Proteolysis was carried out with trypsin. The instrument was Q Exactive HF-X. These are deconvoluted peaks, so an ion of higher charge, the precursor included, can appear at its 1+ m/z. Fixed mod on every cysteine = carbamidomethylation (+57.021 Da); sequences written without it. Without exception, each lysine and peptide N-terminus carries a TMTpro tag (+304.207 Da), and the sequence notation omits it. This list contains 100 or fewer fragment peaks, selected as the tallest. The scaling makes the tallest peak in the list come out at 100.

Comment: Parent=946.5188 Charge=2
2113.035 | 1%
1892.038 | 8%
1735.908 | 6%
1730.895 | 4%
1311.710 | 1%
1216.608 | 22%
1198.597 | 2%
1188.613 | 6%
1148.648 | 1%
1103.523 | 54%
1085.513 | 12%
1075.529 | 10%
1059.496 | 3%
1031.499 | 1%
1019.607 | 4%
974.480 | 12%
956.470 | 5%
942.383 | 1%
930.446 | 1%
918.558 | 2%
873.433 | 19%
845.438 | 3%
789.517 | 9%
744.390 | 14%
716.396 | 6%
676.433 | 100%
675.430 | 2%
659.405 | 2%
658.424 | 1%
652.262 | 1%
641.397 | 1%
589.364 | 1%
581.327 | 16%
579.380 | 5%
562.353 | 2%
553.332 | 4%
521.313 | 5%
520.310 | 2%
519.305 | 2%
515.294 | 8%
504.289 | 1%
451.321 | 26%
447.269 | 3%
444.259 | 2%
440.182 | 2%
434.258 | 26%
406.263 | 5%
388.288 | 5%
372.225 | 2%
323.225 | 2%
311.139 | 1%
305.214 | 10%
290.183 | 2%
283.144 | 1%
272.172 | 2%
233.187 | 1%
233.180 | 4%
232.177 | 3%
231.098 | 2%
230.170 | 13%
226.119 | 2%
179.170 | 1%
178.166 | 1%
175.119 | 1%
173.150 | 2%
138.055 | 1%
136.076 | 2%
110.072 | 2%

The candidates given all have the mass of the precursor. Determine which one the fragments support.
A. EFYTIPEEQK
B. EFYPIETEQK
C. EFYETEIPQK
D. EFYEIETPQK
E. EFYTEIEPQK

C, i.e. EFYETEIPQK.

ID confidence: 99%
Fragment assignments: 136.076 Imm-Y; 226.119 int(PQ); 231.098 int(ET); 283.144 int(FY-CO); 305.214 cleaved tag; 311.139 int(FY); 406.263 a1; 434.258 b1; 440.182 int(FYE); 451.321 y1; 553.332 a2; 562.353 y2-NH3; 579.380 y2; 581.327 b2; 658.424 y3-H2O; 659.405 y3-NH3; 676.433 y3; 716.396 a3; 744.390 b3; 789.517 y4; 845.438 a4; 873.433 b4; 918.558 y5; 956.470 b5-H2O; 974.480 b5; 1019.607 y6; 1075.529 a6; 1085.513 b6-H2O; 1103.523 b6; 1148.648 y7; 1188.613 a7; 1198.597 b7-H2O; 1216.608 b7; 1311.710 y8; 1892.038 parent